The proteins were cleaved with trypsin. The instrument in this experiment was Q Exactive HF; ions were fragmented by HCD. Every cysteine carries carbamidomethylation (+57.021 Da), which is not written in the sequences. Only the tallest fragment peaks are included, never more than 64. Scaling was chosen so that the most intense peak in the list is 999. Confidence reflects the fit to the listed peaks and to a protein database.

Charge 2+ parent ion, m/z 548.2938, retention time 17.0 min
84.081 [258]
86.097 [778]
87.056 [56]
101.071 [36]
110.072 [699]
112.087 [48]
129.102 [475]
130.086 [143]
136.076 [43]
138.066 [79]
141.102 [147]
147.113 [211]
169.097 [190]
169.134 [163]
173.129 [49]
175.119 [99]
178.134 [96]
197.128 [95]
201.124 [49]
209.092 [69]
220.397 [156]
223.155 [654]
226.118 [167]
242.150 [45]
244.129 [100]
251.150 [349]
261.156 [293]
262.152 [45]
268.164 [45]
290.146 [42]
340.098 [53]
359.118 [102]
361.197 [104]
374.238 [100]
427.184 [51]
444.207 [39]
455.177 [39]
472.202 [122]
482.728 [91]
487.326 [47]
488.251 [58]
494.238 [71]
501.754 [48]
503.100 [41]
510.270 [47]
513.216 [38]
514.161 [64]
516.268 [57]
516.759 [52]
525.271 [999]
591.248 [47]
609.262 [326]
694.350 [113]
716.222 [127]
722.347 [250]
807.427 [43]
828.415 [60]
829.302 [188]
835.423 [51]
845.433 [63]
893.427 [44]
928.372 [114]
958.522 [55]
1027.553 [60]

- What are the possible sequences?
  1) HIQDDILNK (firm)

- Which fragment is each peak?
  147.113 is y(1) | 261.156 is y(2) | 374.238 is y(3) | 487.326 is y(4) | 845.433 is y(7) | 958.522 is y(8) | 251.150 is b(2) | 494.238 is b(4) | 609.262 is b(5) | 722.347 is b(6) | 835.423 is b(7) | 129.102 is y(1)-H2O | 130.086 is y(1)-NH3 | 244.129 is y(2)-NH3 | 828.415 is y(7)-NH3 | 361.197 is b(3)-H2O | 591.248 is b(5)-H2O | 223.155 is a(2) | 694.350 is a(6) | 242.150 is internal IQ | 359.118 is internal QDD | 472.202 is internal IQDD | 84.081 is imm K-NH3 | 86.097 is imm L/I | 87.056 is imm N | 101.071 is imm Q | 110.072 is imm H

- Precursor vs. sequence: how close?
  m/z calculated: 548.2933. Resulting error: +0.9 ppm.

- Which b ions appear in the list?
  b2, b4, b5, b6 and b7.

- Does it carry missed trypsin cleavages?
  Count: 0.